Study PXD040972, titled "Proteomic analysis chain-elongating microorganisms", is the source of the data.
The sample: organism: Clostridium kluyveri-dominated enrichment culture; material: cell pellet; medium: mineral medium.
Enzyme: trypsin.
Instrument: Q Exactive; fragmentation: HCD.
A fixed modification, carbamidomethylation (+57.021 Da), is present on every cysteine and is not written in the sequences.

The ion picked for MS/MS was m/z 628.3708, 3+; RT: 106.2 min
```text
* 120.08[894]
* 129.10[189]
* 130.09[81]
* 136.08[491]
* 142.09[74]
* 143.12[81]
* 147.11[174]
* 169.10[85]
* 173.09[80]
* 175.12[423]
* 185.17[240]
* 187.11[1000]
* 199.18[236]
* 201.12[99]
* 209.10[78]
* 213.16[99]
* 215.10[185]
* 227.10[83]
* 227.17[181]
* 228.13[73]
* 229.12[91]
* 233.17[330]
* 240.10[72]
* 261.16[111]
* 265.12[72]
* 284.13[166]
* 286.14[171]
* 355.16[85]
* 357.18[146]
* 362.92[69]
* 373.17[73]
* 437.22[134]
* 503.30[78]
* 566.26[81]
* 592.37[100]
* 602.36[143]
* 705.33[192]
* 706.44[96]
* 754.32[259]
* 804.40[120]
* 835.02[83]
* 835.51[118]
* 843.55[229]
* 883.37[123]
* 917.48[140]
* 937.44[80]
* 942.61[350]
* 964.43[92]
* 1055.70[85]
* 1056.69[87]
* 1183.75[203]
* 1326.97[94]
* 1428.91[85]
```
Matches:
* DVSAVDLGAIVIKEAVKR (0.99)
PTMs: none | Molecular formula: C83H147N23O26 | Error: +1.0 ppm | Matched intensity: 38% | Bonds covered: 9 of 17 | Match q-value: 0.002 | Measured neutral mass: 1882.091 Da | Order not shown by the fragments: D1-V2, S3-A4, D6-L7, G8-A9, I12-K13, E14-K17
Peak annotations: y1 = 175.12 | y5 = 602.36 | y7 = 843.55 | y8 = 942.61 | y9 = 1055.70 | y11 = 1183.75 | y11^2 = 592.37 | y13^2 = 706.44 | y16^2 = 835.02 | b2 = 215.10 | b4 = 373.17 | b3-H2O = 284.13 | b4-H2O = 355.16 | a2 = 187.11 | internal-AVD = 286.14 | internal-DLGA = 357.18